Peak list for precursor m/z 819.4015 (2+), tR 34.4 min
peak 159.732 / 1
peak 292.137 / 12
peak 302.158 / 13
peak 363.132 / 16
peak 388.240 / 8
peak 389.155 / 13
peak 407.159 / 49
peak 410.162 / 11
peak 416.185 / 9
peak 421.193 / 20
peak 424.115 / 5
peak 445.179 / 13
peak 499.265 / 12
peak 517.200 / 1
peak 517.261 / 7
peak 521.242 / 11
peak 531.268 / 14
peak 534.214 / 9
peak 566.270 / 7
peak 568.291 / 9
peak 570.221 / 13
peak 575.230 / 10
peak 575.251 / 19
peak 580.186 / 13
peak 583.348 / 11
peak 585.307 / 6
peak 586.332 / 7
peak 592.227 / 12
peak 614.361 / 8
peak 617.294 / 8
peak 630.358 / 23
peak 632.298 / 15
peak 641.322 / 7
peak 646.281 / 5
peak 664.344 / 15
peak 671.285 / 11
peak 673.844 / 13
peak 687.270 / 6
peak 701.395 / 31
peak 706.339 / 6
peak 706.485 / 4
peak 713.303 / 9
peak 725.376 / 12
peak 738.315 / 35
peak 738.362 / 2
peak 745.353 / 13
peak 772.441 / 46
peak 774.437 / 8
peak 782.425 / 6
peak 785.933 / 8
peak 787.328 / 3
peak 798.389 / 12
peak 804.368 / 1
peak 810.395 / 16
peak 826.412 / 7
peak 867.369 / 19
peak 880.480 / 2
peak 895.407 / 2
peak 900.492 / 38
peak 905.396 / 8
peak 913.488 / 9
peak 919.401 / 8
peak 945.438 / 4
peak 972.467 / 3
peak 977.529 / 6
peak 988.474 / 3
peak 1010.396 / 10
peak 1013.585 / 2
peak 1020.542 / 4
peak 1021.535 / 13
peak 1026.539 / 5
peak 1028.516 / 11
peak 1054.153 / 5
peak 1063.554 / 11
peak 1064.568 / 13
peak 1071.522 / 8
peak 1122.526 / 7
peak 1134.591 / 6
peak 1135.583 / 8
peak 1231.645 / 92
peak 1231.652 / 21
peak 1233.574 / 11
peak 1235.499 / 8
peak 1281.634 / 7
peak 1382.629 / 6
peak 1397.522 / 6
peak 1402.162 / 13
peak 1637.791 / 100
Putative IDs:
1) FGSDPAYQAALEAAAR (confidence 0.99)
Mods: none
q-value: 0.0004
Source protein: RNB domain-containing protein (CHLRE_03g208100v5, A0A2K3DYW2)
Species: Chlamydomonas reinhardtii
Observed mass: 1636.788 Da
Annotated peaks: 407.159 (b4) | 499.265 (y5-18) | 575.251 (b6) | 630.358 (y6) | 673.844 (y13^2+) | 701.395 (y7) | 738.315 (b7) | 772.441 (y8) | 810.395 (parent-18^2+) | 900.492 (y9) | 919.401 (b9-18) | 1063.554 (y10) | 1134.591 (y11) | 1231.645 (y12) | 1637.791 (parent)

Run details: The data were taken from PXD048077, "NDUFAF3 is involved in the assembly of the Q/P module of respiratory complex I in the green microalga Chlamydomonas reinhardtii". Derived from Chlamydomonas reinhardtii. The sample: material: purified mitochondria; extract: immunoprecipitation eluate. Protease used: trypsin. The instrument used was Q Exactive.